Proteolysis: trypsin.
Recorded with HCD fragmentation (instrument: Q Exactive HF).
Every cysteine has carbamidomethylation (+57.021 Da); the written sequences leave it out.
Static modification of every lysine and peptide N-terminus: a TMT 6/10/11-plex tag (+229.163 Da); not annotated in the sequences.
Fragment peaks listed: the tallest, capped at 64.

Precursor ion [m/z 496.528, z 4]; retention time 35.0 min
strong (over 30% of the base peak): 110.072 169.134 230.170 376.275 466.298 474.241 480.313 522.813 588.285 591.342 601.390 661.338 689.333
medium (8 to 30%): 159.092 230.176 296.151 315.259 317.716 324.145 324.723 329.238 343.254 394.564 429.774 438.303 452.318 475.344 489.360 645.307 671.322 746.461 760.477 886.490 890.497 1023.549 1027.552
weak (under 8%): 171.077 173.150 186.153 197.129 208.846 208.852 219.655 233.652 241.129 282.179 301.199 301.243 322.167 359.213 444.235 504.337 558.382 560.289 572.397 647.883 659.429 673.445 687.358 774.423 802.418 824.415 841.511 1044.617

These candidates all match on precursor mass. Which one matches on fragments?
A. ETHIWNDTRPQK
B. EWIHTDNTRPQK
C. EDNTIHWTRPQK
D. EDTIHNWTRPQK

C, peptide EDNTIHWTRPQK. b and y ions matched to peaks: 6 for A, 6 for B, 15 for C and 9 for D.

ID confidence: confident
Annotation:
110.072: Imm-H
159.092: Imm-W
230.170: intact tag
296.151: internal HW-CO
301.199: y3²⁺
324.145: internal HW
359.213: b1
376.275: y1
394.564: y7³⁺
429.774: y5²⁺
444.235: internal WTR
474.241: b2
504.337: y2
522.813: y6²⁺
560.289: a3
588.285: b3
591.342: y7²⁺
601.390: y3
647.883: y8²⁺
661.338: a4
671.322: b4-H2O
689.333: b4
774.423: a5
802.418: b5
841.511: y5-NH3
1044.617: y6